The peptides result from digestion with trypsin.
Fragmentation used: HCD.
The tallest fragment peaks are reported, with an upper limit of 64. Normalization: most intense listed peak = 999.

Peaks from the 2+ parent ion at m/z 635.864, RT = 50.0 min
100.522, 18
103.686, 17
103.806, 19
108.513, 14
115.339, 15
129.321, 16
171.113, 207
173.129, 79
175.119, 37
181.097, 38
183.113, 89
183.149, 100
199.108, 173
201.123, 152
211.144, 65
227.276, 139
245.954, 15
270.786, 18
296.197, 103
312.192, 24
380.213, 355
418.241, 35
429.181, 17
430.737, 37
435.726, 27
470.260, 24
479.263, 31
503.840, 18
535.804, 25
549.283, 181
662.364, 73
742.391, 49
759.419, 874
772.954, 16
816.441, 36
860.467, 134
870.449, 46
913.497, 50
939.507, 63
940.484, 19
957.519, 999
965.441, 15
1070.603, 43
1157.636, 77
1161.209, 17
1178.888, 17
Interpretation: ISLPTPIMSGVR
Est. probability: 99%
Also possible: -
Monoisotopic mass: 1269.7115 Da; Cleavages seen: 9 of 11; Measured neutral mass: 1269.713 Da; Order taken from the database: S9-V11
Ions assigned:
175.119	y1 +R
418.241	y4 +SGV
549.283	y5 +M
662.364	y6 +I
759.419	y7 +P
380.213	y7(2+)
860.467	y8 +T
430.737	y8(2+)
957.519	y9 +P
479.263	y9(2+)
1070.603	y10 +L
535.804	y10(2+)
1157.636	y11 +S
201.123	b2 +IS
742.391	y7-17
939.507	y9-18
940.484	y9-17
470.260	y9-18(2+)
183.113	b2-18
296.197	b3-18
173.129	a2
171.113	internal PT-28
181.097	internal PT-18
183.149	internal LP-28
199.108	internal PT
211.144	internal LP
312.192	internal LPT